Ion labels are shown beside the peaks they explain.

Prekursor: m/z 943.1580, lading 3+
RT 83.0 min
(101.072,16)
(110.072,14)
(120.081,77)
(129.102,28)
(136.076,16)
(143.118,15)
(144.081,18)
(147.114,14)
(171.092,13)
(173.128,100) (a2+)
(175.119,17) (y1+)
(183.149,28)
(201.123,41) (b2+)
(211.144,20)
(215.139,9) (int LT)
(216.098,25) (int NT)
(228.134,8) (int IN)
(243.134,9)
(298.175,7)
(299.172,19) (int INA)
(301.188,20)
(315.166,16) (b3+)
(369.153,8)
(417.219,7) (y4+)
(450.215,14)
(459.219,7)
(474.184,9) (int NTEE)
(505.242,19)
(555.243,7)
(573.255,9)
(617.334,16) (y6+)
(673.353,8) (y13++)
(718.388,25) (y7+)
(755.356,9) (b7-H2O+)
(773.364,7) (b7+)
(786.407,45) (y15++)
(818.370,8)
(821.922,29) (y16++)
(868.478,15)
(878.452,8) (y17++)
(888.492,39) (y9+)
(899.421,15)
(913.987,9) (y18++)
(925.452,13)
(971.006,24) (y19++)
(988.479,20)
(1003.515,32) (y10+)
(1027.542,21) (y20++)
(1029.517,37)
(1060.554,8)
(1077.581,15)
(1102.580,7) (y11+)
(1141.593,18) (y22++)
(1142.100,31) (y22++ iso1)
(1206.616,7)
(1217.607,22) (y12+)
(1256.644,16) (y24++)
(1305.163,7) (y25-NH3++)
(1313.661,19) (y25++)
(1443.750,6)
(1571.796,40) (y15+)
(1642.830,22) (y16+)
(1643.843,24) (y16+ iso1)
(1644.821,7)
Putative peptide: SINTEEVINAIAPEKDVDGLTSINAGR isolated at M+1 - probable, 90%
Mods: none | Theoretical neutral mass: 2825.4407 Da | Intensity explained: 59% | Stretches of unproven order: S1-I2, T4-E5, E6-V7, P13-E14, G19-L20, S22-I23, N24-G26

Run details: This one is from Homo sapiens. Experimental condition: material: liver tissue; method: LC-MS/MS, Q Exactive HF. For these spectra the fragmentation method was HCD.